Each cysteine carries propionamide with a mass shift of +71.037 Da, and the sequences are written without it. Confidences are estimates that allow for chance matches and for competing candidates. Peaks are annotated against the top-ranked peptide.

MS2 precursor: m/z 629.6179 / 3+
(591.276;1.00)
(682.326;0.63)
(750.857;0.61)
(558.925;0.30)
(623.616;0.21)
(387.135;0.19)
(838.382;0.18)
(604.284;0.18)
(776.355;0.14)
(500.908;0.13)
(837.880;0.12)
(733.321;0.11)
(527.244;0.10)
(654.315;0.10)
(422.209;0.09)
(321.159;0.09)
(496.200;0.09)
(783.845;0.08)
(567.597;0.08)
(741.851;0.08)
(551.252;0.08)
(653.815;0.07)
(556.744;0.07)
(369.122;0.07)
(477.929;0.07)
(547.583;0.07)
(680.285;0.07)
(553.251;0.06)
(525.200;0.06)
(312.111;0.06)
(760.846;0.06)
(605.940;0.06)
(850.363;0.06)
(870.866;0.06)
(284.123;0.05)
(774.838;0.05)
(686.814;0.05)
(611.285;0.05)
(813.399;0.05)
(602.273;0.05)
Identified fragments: 312.11 is internal CH; 321.16 is y2; 369.12 is b3-H2O; 387.14 is b3; 422.21 is y3; 500.91 is y12+++; 551.25 is y4; 558.93 is y13+++; 591.28 is y14+++; 604.28 is y9++; 623.62 is prec-H2O+++; 653.82 is y10++; 654.32 is y10++ isotope; 680.29 is b6; 682.33 is y11++; 733.32 is b12++; 741.85 is y12-H2O++; 750.86 is y12++; 774.84 is b13-H2O++; 776.36 is y6; 783.85 is b13++; 837.88 is y13++; 838.38 is y13++ isotope; 870.87 is b14++
Peptide call: DPCHGVTCRPQETCK (confidence 99%)
Mods: only the fixed ones
Calculated monoisotopic mass: 1885.8233 Da
Precursor error: +4.5 ppm
Share of listed intensity explained: 82%
From protein: IgGFc-binding protein (FCGBP, Q9Y6R7)
Species: Homo sapiens

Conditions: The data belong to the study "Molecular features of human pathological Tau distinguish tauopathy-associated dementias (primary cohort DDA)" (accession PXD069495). Taxon: Homo sapiens. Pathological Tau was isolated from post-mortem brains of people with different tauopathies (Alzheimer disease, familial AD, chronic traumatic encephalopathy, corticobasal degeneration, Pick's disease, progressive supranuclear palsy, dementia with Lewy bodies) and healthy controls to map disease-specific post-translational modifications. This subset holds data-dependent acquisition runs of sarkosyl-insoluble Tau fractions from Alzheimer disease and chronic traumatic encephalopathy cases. Experimental condition: material: cerebral cortex; clinical group: chronic traumatic encephalopathy; extract: sarkosyl-insoluble fraction. The peptides result from digestion with trypsin. The mass spectrometer was timsTOF Pro.